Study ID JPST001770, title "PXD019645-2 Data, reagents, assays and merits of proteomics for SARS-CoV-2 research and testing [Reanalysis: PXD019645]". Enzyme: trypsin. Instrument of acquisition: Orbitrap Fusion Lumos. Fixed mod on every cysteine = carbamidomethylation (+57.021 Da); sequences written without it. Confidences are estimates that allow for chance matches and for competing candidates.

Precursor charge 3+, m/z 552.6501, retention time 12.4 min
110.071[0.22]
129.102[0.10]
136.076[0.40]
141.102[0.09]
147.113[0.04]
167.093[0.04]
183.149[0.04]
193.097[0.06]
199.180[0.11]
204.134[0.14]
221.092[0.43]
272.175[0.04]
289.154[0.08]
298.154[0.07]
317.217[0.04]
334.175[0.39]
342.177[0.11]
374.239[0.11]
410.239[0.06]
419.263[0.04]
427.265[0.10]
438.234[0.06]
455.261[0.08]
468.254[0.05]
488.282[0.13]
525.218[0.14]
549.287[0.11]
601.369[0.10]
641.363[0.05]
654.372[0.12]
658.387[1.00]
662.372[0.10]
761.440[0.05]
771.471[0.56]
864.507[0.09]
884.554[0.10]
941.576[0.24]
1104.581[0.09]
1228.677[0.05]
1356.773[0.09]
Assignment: IWKPLEQVITETAK
Probability: 90%
Explained intensity: 10% | Neutral mass: 1654.928 Da | Residues whose order the peaks leave open: I1-W2, P4-Q7, T10-A13
Assigned peaks: 549.287 y5, 662.372 y6, 129.102 y1-H2O, 1356.773 y12, 1228.677 y11, 761.440 y7, 272.175 a2, 147.113 y1